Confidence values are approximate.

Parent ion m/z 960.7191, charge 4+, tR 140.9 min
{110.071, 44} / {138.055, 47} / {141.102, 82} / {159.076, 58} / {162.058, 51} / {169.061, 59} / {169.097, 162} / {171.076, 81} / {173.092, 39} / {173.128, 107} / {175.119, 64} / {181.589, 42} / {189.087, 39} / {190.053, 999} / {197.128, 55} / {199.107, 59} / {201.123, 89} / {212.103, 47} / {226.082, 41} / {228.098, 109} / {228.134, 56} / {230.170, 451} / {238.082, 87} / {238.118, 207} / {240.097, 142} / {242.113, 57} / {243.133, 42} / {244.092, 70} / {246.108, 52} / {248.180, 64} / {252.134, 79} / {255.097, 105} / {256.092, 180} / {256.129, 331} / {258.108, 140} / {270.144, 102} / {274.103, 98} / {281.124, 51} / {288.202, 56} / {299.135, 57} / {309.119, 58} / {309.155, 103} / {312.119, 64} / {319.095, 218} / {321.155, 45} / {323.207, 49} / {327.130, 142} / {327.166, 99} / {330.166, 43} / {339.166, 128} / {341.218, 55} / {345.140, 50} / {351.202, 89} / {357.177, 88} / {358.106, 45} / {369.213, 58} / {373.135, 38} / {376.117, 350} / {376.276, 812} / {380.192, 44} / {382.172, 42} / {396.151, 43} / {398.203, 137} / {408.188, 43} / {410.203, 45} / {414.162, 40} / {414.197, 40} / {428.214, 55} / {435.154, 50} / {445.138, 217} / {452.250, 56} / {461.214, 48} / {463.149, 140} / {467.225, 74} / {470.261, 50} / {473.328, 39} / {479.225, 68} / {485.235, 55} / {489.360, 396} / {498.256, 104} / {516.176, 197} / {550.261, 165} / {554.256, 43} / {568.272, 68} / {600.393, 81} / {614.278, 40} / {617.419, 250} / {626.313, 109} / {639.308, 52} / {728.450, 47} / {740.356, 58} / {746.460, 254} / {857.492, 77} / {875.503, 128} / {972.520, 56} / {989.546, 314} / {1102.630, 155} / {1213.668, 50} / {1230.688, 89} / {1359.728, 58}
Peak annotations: 376.276: y1; 489.360: y2; 617.419: y3; 746.460: y4; 875.503: y5; 989.546: y6; 1102.630: y7; 1230.688: y8; 1359.728: y9; 190.053: b1; 319.095: b2; 376.117: b3; 463.149: b4; 600.393: y3-17; 728.450: y4-18; 857.492: y5-18; 972.520: y6-17; 1213.668: y8-17; 255.097: b2-64; 312.119: b3-64; 358.106: b3-18; 445.138: b4-18; 516.176: b5-18; 162.058: a1; 435.154: a4; 141.102: int. PA-28; 159.076: int. SA; 169.097: int. PA; 171.076: int. ST-18; 173.092: int. TA; 173.128: int. TV-28; 189.087: int. ST; 199.107: int. TP; 201.123: int. TV; 226.082: int. NE-18; 228.098: int. SAS-18; 228.134: int. LN; 238.118: int. PAS-18; 240.097: int. EQ-18; 243.133: int. LE; 244.092: int. NE; 246.108: int. SAS; 252.134: int. TPA-18; 256.092: int. EGS-18; 256.129: int. PAS; 258.108: int. EQ; 270.144: int. TPA; 274.103: int. EGS; 327.166: int. PASA; 330.166: int. SLE; 339.166: int. LNE-18; 345.140: int. EGSA; 357.177: int. LNE; 369.213: int. VATP; 373.135: int. NEE; 398.203: int. PASAA; 485.235: int. EQLN; 498.256: int. PASLE; 626.313: int. PASLEQ; 230.170: intact tag
Ranked matches:
#1 [Acetyl]-M[Oxidation]EGSASTPASAASTATSSSTVATPASLEQLNEEQIK[TMT6plex]	0.90
Modified residues: acetylation on the N-terminus, oxidation on M1 and a TMT 6/10/11-plex tag on K36
Calculated monoisotopic mass: 3838.8469 Da
Precursor error: +0.1 ppm
Protein match: Ribosomal L1 domain-containing protein 1 (RSL1D1, A0A0B8RSA8)
Position in protein: 1-36
Precursor neutral mass: 3838.847 Da
Residues the ladder does not order: A5-L27

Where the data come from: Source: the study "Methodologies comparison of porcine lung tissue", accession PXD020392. Sample species: Sus scrofa domesticus. Enzyme used for proteolysis: trypsin. Run on Orbitrap Fusion Lumos, fragmented with HCD.